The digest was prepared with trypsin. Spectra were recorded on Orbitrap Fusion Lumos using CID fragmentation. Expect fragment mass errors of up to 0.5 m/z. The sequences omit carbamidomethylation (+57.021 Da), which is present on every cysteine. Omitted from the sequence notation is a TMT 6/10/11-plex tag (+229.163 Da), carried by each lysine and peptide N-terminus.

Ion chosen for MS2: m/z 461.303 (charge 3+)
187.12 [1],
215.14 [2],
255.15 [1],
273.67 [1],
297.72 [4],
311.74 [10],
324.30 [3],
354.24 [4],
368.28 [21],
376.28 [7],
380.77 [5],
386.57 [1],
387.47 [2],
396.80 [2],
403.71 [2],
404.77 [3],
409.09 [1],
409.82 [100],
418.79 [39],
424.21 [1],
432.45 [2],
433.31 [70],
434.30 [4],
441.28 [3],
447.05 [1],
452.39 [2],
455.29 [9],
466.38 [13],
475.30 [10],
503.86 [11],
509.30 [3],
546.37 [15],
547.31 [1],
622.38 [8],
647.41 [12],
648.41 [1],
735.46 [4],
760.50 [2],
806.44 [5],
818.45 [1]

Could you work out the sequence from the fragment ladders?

Neutral precursor mass: 1380.887 Da, from m/z 461.303 at charge 3+.

Starting from water plus a proton (19.018), the y series reads from the C-terminus:
y1 376.28: +357.26 = K(+229.16)
y2 433.31: +57.03 = G
y3 546.37: +113.06 = L/I
y4 647.41: +101.04 = T
y5 760.50: +113.09 = L/I
Last y ion to whole peptide (MH+): 621.39 = an unread stretch

From the N-terminus, the b series, with one proton (1.007) as its origin:
b 509.30: +508.29 = an unread stretch
b 622.38: +113.08 = L/I
b 735.46: +113.08 = L/I

Putting the steps together: (508.29 Da)LLTLGK. This is not a full sequence. Read L as L or I.

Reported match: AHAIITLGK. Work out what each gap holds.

Gap 508.29 -> [TMT6plex]-AHA (508.296)
Peptide mass: 1380.886 Da (calculated).

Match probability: 99%
Annotated peaks: 311.74: b4++, 324.30: y4++, 368.28: b5++, 376.28: y1+, 380.77: y5++, 409.82: b6-H2O++, 418.79: b6++, 433.31: y2+, 434.30: y2+ 13C, 455.29: precursor-H2O+++, 466.38: b7-H2O++, 475.30: b7++, 503.86: b8++, 509.30: b3+, 546.37: y3+, 547.31: y3+ 13C, 622.38: b4+, 647.41: y4+, 648.41: y4+ 13C, 735.46: b5+, 760.50: y5+